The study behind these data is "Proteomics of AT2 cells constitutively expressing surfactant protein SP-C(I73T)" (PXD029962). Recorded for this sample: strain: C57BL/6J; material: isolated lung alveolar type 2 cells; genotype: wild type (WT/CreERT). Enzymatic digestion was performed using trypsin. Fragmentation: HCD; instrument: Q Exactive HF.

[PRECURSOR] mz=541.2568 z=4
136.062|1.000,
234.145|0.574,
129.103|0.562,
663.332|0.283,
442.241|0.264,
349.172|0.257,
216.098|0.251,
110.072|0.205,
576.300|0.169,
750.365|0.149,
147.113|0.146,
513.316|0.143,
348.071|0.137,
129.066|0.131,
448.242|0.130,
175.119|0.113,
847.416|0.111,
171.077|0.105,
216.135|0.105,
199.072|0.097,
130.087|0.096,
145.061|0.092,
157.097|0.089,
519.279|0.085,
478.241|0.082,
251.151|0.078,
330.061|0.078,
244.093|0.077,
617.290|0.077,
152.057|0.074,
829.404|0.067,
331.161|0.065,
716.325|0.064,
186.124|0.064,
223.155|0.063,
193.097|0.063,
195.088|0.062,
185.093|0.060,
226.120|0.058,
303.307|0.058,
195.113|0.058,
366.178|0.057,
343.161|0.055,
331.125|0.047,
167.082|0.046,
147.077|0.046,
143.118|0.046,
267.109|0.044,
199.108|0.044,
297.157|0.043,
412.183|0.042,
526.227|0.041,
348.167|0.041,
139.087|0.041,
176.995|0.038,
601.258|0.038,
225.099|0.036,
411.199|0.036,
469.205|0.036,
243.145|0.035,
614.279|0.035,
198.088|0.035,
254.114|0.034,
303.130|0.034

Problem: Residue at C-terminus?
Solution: Residue: lysine (K).

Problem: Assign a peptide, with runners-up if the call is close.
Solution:
#1 TNENKGQGKDDQPSSGAVDSK (confident)

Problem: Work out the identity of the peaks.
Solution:
129.103  y1-H2O
130.087  y1-NH3
147.113  y1
198.088  b2-H2O
199.072  b2-NH3
216.098  b2
216.135  y2-H2O
234.145  y2
303.130  internal SSGA
331.161  y3-H2O
343.161  internal GAVD
349.172  y3
448.242  y4
519.279  y5
576.300  y6
663.332  y7
750.365  y8
829.404  y9-H2O
847.416  y9

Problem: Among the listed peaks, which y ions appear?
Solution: y1, y2, y3, y4, y5, y6, y7, y8 and y9.

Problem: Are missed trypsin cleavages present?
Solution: Yes; the enzyme missed 2, after K5 and K9.

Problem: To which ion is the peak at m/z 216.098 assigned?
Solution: m/z 216.098 is b2: the first 2 residues (TN), charge 1+.

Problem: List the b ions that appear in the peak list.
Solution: b2.